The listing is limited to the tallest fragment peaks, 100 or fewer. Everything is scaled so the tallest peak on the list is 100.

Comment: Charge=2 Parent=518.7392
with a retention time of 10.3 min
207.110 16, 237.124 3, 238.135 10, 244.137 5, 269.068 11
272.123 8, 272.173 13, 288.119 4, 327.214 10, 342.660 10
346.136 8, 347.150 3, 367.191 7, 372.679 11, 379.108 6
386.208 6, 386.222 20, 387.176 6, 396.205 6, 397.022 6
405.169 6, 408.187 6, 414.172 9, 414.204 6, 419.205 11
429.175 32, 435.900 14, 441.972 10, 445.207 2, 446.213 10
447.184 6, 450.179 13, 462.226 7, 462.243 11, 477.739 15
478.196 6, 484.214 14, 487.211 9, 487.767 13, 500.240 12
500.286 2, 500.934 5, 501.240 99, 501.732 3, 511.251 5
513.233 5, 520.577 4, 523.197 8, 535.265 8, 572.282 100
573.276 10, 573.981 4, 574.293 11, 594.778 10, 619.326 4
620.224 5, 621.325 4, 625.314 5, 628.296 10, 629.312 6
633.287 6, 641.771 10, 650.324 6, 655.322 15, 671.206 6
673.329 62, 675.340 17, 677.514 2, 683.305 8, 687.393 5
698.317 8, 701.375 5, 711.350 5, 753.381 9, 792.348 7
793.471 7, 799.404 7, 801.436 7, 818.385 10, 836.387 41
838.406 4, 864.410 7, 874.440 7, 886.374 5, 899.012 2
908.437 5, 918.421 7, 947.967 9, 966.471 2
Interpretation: EAYTADNPR [confident]
PTMs: none; Formula: C43H65N13O17; Calculated mass: 1035.4621 Da; Backbone bonds with an ion: 6 of 8; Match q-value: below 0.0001; Protein match: D-amino acid oxidase family protein (BruAb2_0462, Q578Q0); Order not shown by the fragments: E1-A2, P8-R9
Peak identities:
- y2, 272.173
- internal TAD, 288.119
- b3-H2O, 346.136
- y3, 386.222
- y8-H2O 2+, 445.207
- b4-H2O, 447.184
- y4-NH3, 484.214
- y4, 501.240
- y5, 572.282
- y6-H2O, 655.322
- y6, 673.329
- y7-H2O, 818.385
- y7, 836.387

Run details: The sample is from Brucella abortus. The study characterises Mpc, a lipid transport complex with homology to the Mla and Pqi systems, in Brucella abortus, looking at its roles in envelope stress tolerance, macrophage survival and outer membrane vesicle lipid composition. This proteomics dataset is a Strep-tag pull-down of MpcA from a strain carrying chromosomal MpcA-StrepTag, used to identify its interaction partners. Cells lysed with DDM buffer and sonicated; avidin blocking; MpcA-StrepTag affinity purification on MagStrep XT beads; FASP tryptic digestion; LC-MS/MS on a timsTOF Pro. Sample conditions: material: cell lysate; extract: Strep-tag affinity pull-down of MpcA (MagStrep XT beads). Protease for the digest: trypsin. Mass spectrometer: timsTOF Pro.